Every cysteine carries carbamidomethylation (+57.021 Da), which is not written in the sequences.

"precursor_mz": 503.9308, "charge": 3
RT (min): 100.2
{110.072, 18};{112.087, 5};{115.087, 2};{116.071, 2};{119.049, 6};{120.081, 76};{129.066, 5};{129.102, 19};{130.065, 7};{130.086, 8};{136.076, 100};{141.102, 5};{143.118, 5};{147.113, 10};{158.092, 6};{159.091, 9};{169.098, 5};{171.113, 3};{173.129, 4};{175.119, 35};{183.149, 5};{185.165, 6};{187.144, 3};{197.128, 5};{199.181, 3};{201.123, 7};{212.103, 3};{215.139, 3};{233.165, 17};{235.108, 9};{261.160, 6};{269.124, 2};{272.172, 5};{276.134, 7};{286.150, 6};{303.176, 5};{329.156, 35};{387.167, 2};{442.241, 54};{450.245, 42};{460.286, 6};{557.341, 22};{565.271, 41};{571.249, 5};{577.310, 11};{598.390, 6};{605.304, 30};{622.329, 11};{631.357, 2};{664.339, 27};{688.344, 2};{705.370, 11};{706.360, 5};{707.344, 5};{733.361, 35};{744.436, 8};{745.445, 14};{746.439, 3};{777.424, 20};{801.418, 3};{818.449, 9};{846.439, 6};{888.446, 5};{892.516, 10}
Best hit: RGDLYQLVDFQR
Estimated confidence: almost certain
Modified residues: none; Calculated monoisotopic mass: 1508.7736 Da; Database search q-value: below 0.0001; Order not shown by the fragments: R1-D3
Peak labels:
y1	175.119
y2	303.176
y3	450.245
y4	565.271
y5	664.339
y6	777.424
b3	329.156
b4	442.241
b5	605.304
b6	733.361
b7	846.439
y1-NH3	158.092
y2-NH3	286.150
a5	577.310
a6	705.370
a7	818.449
int. FQ	276.134
imm(R-NH3)	112.087
imm(F)	120.081
imm(Y)	136.076

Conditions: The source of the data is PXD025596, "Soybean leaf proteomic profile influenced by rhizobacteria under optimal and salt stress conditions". This sample is of Glycine max origin. The sample: material: leaf; setting: growth chamber, vermiculite; time: 28 days after planting. The digest was prepared with trypsin. Data acquired on Q Exactive HF.